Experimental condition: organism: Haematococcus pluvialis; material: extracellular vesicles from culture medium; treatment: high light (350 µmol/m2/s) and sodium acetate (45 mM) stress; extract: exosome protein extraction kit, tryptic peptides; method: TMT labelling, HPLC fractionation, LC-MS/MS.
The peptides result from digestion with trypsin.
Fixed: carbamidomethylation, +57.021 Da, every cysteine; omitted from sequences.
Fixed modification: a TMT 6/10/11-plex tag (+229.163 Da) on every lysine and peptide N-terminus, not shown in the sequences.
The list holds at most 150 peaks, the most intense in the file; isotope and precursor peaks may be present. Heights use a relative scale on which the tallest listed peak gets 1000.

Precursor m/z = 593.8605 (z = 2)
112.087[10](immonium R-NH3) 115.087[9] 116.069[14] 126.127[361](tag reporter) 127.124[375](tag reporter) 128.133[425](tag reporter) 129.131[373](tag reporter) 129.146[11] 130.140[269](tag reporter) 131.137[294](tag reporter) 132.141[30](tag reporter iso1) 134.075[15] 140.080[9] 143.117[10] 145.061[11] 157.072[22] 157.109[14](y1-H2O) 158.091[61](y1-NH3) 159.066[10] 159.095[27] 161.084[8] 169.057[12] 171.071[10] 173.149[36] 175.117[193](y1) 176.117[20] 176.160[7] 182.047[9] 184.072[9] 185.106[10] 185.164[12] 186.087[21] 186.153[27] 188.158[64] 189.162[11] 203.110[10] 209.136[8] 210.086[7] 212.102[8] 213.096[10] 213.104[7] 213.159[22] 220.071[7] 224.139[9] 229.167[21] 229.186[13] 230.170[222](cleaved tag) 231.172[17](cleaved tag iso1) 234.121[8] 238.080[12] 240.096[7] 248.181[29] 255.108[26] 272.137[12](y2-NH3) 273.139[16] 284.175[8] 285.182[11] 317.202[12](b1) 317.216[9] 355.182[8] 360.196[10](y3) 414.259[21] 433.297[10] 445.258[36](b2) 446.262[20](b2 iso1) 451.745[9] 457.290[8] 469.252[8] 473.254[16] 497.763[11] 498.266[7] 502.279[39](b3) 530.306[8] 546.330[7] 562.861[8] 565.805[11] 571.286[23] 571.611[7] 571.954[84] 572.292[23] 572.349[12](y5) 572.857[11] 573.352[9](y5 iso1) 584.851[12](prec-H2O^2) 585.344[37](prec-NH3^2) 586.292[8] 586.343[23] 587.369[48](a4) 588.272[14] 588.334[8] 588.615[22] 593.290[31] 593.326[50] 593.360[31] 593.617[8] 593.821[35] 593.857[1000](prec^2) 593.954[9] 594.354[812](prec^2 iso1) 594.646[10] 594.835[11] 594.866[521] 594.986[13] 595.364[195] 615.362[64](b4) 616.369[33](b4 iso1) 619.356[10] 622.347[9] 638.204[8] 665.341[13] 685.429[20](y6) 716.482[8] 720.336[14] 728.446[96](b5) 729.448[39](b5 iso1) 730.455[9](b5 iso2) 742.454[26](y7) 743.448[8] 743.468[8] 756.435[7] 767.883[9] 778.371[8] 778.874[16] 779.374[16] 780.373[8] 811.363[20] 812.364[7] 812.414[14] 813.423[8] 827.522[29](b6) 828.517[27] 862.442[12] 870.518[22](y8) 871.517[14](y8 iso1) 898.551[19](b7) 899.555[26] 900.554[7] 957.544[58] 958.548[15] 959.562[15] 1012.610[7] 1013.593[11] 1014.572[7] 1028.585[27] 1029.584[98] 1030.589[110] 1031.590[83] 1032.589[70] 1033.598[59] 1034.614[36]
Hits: {"SQGILVANR": 0.99}
Chemical formula: C48[13C]4H92N15[15N]O15 | Theoretical neutral mass: 1185.7033 Da | Matched intensity: 65% | Bonds covered: 8 of 8 | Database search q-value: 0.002 | From protein: ATP phosphoribosyltransferase (HaLaN_17237, A0A699ZNT6) | Residues: 195-203 | Measured neutral mass: 1185.706 Da | Residues the ladder does not order: none